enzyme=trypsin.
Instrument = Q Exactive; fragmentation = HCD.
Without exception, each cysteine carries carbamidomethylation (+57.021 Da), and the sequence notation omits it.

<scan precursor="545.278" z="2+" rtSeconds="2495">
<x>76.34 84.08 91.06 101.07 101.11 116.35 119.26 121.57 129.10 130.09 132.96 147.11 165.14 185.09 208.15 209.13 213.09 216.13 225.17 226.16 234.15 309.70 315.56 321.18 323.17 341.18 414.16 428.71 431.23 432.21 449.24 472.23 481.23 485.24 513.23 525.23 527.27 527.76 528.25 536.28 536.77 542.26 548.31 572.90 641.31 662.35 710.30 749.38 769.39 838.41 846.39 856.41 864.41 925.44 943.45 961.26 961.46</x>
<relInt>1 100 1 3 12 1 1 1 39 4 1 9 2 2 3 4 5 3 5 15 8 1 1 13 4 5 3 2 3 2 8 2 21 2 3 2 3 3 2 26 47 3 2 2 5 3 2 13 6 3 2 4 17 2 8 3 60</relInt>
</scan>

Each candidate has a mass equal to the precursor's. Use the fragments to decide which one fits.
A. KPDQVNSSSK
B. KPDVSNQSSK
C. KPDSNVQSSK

Choose C, KPDSNVQSSK.

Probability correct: 90%
Ions assigned: {"immonium K-NH3": 84.08, "immonium Q": 101.07, "a_1": 101.11, "y_1-H2O": 129.10, "y_1-NH3": 130.09, "y_1": 147.11, "internal PD-CO": 185.09, "b_2-H2O": 208.15, "b_2-NH3": 209.13, "internal PD": 213.09, "y_2-H2O": 216.13, "b_2": 226.16, "y_2": 234.15, "y_3": 321.18, "b_3-H2O": 323.17, "b_3": 341.18, "internal PDSN": 414.16, "b_8(2+)": 428.71, "y_4-H2O": 431.23, "y_4-NH3": 432.21, "y_4": 449.24, "b_9(2+)": 472.23, "y_9(2+)": 481.23, "internal PDSNV": 513.23, "b_5-NH3": 525.23, "parent-H2O(2+)": 536.28, "parent-NH3(2+)": 536.77, "b_5": 542.26, "y_5": 548.31, "y_6": 662.35, "y_7": 749.38, "b_7": 769.39, "b_8-H2O": 838.41, "y_8-H2O": 846.39, "b_8": 856.41, "y_8": 864.41, "b_9-H2O": 925.44, "b_9": 943.45, "y_9": 961.46}